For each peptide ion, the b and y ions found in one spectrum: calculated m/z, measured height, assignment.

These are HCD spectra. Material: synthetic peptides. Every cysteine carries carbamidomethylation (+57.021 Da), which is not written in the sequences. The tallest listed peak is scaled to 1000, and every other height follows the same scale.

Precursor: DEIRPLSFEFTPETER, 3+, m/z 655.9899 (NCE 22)
175.12  12 [y1]
245.08  64 [b2]
304.16  7 [y2]
316.16  453 [y5++]
358.16  16 [b3]
362.70  2 [b6++]
366.68  140 [y6++]
405.21  26 [y3]
406.22  15 [b7++]
440.21  46 [y7++]
479.75  46 [b8++]
504.74  12 [y8++]
514.26  50 [b4]
534.25  28 [y4]
544.27  229 [b9++]
578.27  15 [y9++]
611.31  2 [b5]
617.81  203 [b10++]
621.79  2 [y10++]
631.30  1000 [y5]
668.33  367 [b11++]
716.86  2 [b12++]
724.40  41 [b6]
726.85  9 [y12++]
732.35  227 [y6]
781.38  1 [b13++]
804.90  18 [y13++]
811.43  87 [b7]
861.45  43 [y14++]
879.42  183 [y7]
958.50  94 [b8]
1008.46  33 [y8]
1087.54  214 [b9]
1155.53  3 [y9]
1234.61  64 [b10]
1335.66  62 [b11]

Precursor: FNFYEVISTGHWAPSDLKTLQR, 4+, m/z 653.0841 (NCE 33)
175.12  153 [y1]
262.12  1000 [b2]
323.21  58 [y5++]
379.75  261 [y6++]
409.19  142 [b3]
416.26  93 [y3]
484.60  37 [y12+++]
503.60  35 [y13+++]
517.31  308 [y4]
529.30  259 [y9++]
537.29  91 [y14+++]
564.82  95 [y10++]
566.30  161 [y15+++]
603.99  207 [y16+++]
637.01  247 [y17+++]
645.40  109 [y5]
657.86  123 [y11++]
680.03  271 [y18+++]
726.39  125 [y12++]
734.38  157 [y19+++]
754.90  172 [y13++]
758.49  62 [y6]
783.41  105 [y20+++]
805.43  213 [y14++]
848.94  526 [y15++]
873.52  69 [y7]
905.48  607 [y16++]
955.02  258 [y17++]
1019.54  228 [y18++]
1057.60  312 [y9]
1101.07  111 [y19++]
1128.64  239 [y10]
1314.72  95 [y11]

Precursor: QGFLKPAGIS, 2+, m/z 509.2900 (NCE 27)
106.05  1000 [y1]
186.09  244 [b2]
219.13  426 [y2]
276.16  36 [y3]
333.16  420 [b3]
343.22  16 [y7++]
347.19  27 [y4]
400.23  98 [b8++]
416.75  66 [y8++]
444.25  713 [y5]
446.24  107 [b4]
456.77  220 [b9++]
572.34  802 [y6]
574.33  41 [b5]
685.42  444 [y7]
742.42  58 [b7]
799.45  237 [b8]
832.49  383 [y8]
889.51  265 [y9]
912.53  160 [b9]

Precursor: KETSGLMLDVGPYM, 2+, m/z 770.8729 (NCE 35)
150.06  208 [y1]
258.14  232 [b2]
313.12  760 [y2]
359.19  213 [b3]
374.19  51 [b7++]
410.17  1000 [y3]
430.73  40 [b8++]
446.22  61 [b4]
467.20  680 [y4]
488.24  176 [b9++]
503.25  68 [b5]
566.26  125 [y5]
614.82  95 [b12++]
616.33  417 [b6]
747.37  402 [b7]
860.45  300 [b8]
975.48  710 [b9]
1074.55  293 [b10]
1131.57  589 [b11]